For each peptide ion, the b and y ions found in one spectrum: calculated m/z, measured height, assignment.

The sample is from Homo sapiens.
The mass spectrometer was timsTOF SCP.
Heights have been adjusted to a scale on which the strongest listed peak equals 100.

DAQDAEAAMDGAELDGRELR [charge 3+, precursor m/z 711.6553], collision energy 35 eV
288.20; 27 <y2>
315.13; 38 <b3>
315.69; 44 <y5(2+)>
429.74; 35 <y7(2+)>
430.16; 30 <b4>
494.26; 59 <y8(2+)>
501.19; 28 <b5>
558.29; 55 <y10(2+)>
573.35; 37 <y4>
615.81; 36 <y11(2+)>
630.24; 12 <b6>
630.37; 32 <y5>
681.33; 58 <y12(2+)>
701.27; 28 <b7>
716.85; 100 <y13(2+)>
752.36; 40 <y14(2+)>
772.31; 5 <b8>
816.89; 34 <y15(2+)>
852.40; 28 <y16(2+)>
858.48; 30 <y7>
909.92; 28 <y17(2+)>
973.95; 33 <y18(2+)>

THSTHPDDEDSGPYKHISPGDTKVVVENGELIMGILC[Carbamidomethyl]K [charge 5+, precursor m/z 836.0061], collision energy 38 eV
239.11; 67 <b2>
307.14; 48 <y2>
388.67; 100 <b7(2+)>
427.19; 19 <b4>
564.25; 49 <b5>
590.33; 8 <y5>
721.37; 28 <y6>
776.33; 9 <b7>
834.35; 40 <b15(2+)>
834.46; 10 <y7>
837.45; 24 <y15(2+)>
902.88; 56 <b16(2+)>
1130.09; 35 <y21(2+)>
1247.65; 34 <y11>

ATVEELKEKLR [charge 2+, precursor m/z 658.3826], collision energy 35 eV
272.16; 71 <b3>
288.20; 69 <y2>
401.20; 97 <b4>
416.30; 100 <y3>
530.25; 66 <b5>
545.34; 66 <y4>
643.33; 66 <b6>
673.44; 28 <y5>
771.42; 44 <b7>
786.52; 90 <y6>
915.56; 22 <y7>
1044.60; 79 <y8>
1143.67; 50 <y9>

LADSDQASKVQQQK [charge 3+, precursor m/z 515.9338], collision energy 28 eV
275.17; 32 <y2>
300.16; 37 <b3>
387.19; 46 <b4>
403.23; 54 <y3>
522.79; 50 <y9(2+)>
531.29; 38 <y4>
580.31; 33 <y10(2+)>
623.82; 27 <y11(2+)>
630.36; 23 <y5>
681.34; 40 <y12(2+)>
716.85; 100 <y13(2+)>
758.45; 7 <y6>
845.48; 21 <y7>

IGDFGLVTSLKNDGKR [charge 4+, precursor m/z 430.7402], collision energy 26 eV
286.14; 67 <b3>
303.21; 47 <y2>
359.20; 61 <y6(2+)>
360.24; 97 <y3>
415.75; 84 <y7(2+)>
459.26; 55 <y8(2+)>
475.26; 45 <y4>
490.23; 25 <b5>
509.79; 78 <y9(2+)>
559.32; 59 <y10(2+)>
589.31; 69 <y5>
603.31; 25 <b6>
615.86; 17 <y11(2+)>
644.37; 100 <y12(2+)>
717.40; 34 <y6>
830.48; 52 <y7>
917.52; 96 <y8>
1018.56; 71 <y9>

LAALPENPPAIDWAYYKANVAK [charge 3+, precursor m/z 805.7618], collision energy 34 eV
256.17; 100 <b3>
317.22; 16 <y3>
369.25; 44 <b4>
431.26; 19 <y4>
466.30; 25 <b5>
478.76; 24 <y8(2+)>
502.30; 18 <y5>
514.28; 14 <y9(2+)>
595.34; 12 <b6>
607.32; 19 <y10(2+)>
630.39; 19 <y6>
709.39; 4 <b7>
721.38; 16 <y12(2+)>
793.46; 20 <y7>
805.42; 14 <y14(2+)>
806.44; 45 <b8>
853.95; 17 <y15(2+)>
903.49; 18 <b9>
910.97; 30 <y16(2+)>
956.52; 12 <y8>
975.49; 15 <y17(2+)>
1024.02; 26 <y18(2+)>
1027.56; 12 <y9>
1080.56; 5 <y19(2+)>
1116.08; 9 <y20(2+)>
1213.64; 8 <y10>
1328.66; 3 <y11>